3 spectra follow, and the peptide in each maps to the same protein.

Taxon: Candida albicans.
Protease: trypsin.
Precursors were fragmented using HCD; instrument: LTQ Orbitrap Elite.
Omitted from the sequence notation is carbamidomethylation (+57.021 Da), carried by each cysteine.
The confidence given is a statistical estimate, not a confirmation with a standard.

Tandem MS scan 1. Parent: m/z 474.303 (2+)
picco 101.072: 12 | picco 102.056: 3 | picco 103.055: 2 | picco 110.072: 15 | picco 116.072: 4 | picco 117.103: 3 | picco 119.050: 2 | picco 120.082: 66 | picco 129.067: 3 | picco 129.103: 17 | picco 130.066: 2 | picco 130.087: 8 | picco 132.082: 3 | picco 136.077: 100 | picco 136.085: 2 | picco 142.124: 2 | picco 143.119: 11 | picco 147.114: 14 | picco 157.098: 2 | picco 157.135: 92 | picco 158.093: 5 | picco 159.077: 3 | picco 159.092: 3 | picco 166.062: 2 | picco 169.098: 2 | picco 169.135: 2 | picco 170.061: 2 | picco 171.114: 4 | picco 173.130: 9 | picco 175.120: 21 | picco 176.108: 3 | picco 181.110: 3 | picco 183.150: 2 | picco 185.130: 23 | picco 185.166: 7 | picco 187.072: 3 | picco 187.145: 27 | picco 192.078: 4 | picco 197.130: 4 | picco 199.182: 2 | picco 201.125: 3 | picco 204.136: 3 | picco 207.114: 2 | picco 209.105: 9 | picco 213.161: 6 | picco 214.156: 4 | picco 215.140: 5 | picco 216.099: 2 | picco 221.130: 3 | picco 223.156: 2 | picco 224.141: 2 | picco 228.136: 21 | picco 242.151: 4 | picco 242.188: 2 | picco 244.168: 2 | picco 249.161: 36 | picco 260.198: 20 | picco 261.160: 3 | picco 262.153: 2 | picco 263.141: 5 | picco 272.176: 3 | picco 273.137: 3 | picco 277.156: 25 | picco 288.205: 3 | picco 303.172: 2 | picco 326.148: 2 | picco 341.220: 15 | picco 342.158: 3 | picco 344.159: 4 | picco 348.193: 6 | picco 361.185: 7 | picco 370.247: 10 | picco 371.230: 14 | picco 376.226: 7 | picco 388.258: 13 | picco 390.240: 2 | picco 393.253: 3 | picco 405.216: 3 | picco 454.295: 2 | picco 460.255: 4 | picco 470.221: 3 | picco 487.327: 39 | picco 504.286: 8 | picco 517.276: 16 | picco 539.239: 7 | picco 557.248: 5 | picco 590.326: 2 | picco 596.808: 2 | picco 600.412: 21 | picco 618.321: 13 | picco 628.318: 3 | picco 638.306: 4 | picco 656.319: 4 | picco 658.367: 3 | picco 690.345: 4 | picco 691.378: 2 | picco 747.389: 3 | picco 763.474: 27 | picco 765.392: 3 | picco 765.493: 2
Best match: ALYIVQLK (0.99)
Explained peaks: 101.072 immonium Q, 129.103 y1-H2O, 130.087 y1-NH3, 136.077 immonium Y, 147.114 y1, 157.135 a2, 185.130 b2, 185.166 int IV-CO, 213.161 int IV, 214.156 int QL-CO, 228.136 int VQ, 242.151 int QL, 242.188 y2-H2O, 244.168 y4++, 249.161 int LY-CO, 260.198 y2, 277.156 int LY, 341.220 int IVQ, 348.193 b3, 370.247 y3-H2O, 371.230 y3-NH3, 376.226 int YIV, 388.258 y3, 390.240 int LYI, 487.327 y4, 504.286 int YIVQ, 600.412 y5, 763.474 y6

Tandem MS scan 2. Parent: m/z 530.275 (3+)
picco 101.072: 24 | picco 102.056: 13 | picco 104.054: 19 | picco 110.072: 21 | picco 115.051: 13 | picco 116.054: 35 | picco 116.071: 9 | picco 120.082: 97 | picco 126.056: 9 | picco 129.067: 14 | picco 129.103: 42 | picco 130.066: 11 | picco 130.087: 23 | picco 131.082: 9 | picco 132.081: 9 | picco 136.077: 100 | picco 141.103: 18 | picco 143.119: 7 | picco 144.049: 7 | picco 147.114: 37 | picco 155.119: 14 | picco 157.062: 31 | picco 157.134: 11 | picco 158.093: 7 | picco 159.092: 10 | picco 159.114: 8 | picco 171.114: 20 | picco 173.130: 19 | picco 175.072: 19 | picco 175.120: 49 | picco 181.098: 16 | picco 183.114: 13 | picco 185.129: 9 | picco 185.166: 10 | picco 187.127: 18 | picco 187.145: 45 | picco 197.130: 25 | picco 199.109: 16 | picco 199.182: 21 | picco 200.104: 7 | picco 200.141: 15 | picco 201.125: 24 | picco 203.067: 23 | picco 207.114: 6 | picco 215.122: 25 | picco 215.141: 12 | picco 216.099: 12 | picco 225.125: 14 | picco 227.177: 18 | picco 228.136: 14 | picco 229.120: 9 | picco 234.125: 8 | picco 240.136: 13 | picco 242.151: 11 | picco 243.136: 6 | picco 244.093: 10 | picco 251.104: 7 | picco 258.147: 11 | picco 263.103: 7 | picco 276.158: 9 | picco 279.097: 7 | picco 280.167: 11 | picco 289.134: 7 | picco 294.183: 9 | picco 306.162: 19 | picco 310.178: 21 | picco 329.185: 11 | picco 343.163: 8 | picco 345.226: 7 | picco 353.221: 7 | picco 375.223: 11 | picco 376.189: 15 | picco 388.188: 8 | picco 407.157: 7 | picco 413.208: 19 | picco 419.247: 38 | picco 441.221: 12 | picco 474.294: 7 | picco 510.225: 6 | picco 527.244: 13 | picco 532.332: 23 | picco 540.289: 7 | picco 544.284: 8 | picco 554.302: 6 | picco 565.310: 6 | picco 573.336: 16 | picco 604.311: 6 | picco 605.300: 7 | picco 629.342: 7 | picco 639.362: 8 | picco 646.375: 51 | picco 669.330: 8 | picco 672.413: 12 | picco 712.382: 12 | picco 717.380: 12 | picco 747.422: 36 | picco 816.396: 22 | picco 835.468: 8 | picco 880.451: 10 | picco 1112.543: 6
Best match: SDPTVDNLTNLIMR (0.99)
Explained peaks: 104.054 immonium M, 158.093 y1-NH3, 175.072 a2, 175.120 y1, 203.067 b2, 289.134 y2-NH3, 306.162 y2, 419.247 y3, 532.332 y4, 646.375 y5, 747.422 y6

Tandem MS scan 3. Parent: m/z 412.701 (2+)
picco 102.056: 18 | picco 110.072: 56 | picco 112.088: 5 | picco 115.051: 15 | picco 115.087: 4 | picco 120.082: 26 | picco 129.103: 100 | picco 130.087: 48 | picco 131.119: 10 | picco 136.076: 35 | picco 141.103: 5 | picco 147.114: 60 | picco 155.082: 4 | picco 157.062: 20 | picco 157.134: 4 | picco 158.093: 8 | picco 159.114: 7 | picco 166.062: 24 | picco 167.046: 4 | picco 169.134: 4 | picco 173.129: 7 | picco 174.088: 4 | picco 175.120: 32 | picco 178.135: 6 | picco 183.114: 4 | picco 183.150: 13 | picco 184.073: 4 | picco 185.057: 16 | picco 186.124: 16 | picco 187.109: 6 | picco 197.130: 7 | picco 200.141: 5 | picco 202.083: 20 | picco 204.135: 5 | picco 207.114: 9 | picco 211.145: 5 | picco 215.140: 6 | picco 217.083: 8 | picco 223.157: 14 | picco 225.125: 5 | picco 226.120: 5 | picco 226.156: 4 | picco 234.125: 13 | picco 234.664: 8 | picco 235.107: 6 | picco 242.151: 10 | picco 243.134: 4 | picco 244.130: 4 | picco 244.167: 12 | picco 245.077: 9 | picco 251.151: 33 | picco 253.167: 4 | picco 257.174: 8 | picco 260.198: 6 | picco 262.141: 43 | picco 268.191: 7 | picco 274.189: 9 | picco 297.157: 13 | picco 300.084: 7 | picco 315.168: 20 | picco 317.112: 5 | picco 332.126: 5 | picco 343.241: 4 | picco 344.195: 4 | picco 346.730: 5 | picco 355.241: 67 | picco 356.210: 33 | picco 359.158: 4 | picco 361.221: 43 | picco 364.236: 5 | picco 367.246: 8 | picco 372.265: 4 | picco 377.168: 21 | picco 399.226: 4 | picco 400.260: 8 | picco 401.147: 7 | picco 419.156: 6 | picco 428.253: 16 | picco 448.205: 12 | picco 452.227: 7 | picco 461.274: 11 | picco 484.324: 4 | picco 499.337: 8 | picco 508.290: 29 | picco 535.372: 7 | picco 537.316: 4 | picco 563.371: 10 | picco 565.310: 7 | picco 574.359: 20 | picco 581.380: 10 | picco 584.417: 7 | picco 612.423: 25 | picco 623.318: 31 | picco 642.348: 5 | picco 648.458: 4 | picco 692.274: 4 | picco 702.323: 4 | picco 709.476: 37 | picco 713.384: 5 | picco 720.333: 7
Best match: SNDFSVR (0.99)
Explained peaks: 112.088 immonium R-NH3, 120.082 immonium F, 158.093 y1-NH3, 174.088 a2, 175.120 y1, 184.073 b2-H2O, 185.057 b2-NH3, 202.083 b2, 274.189 y2, 300.084 b3-NH3, 317.112 b3, 344.195 y3-NH3, 361.221 y3, 508.290 y4, 623.318 y5, 720.333 y6-NH3

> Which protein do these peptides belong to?
Small ribosomal subunit protein uS7m (CAALFM_C505250CA, Q5AK02).

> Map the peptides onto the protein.
SDPTVDNLTNLIMR (115-128), ALYIVQLK (142-149), SNDFSVR (210-216).

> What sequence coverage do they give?
Residue count: 29 covered of 251 total (12%).